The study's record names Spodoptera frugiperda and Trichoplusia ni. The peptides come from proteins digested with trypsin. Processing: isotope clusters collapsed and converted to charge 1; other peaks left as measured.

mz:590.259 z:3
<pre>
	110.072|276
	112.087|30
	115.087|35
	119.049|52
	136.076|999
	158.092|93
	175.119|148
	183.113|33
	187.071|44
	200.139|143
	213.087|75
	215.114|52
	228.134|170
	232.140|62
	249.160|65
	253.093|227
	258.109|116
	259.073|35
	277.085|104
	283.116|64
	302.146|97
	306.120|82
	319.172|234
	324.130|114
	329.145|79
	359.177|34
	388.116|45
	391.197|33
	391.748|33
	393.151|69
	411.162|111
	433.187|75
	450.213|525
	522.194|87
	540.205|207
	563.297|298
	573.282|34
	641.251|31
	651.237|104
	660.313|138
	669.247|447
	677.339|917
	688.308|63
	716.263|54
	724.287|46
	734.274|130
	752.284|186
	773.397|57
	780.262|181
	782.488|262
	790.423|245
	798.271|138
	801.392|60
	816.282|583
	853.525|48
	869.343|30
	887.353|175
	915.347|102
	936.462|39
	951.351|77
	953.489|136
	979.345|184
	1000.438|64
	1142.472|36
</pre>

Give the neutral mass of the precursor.
By the relation M = (m/z − 1.00728) × 3, M is 1767.755 Da.

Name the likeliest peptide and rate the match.
1. HDASEEM[Oxidation]YLNIMSGR, probability 99%

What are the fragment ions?
175.119 = y1, 232.140 = y2, 319.172 = y3, 450.213 = y4, 563.297 = y5, 677.339 = y6, 790.423 = y7, 953.489 = y8, 253.093 = b2, 324.130 = b3, 411.162 = b4, 540.205 = b5, 669.247 = b6, 816.282 = b7, 979.345 = b8, 158.092 = y1-17, 215.114 = y2-17, 302.146 = y3-17, 433.187 = y4-17, 660.313 = y6-17, 773.397 = y7-17, 936.462 = y8-17, 306.120 = b3-18, 393.151 = b4-18, 522.194 = b5-18, 651.237 = b6-18, 752.284 = b7-64, 798.271 = b7-18, 915.347 = b8-64, 1142.472 = b10-64, 641.251 = a6, 951.351 = a8, 187.071 = int. DA, 200.139 = int. LN-28, 228.134 = int. LN, 259.073 = int. EM[Oxidation]-18, 277.085 = int. EM[Oxidation], 359.177 = int. NIM, 391.197 = int. YLN, 110.072 = immonium H, 112.087 = immonium R-17, 136.076 = immonium Y

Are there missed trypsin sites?
Missed sites: 0.

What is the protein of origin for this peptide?
ATP-citrate synthase (LOC118278502, A0A9R0F5G6, Spodoptera frugiperda), residues 112 to 126; the same sequence is also encoded elsewhere (other genes: 3).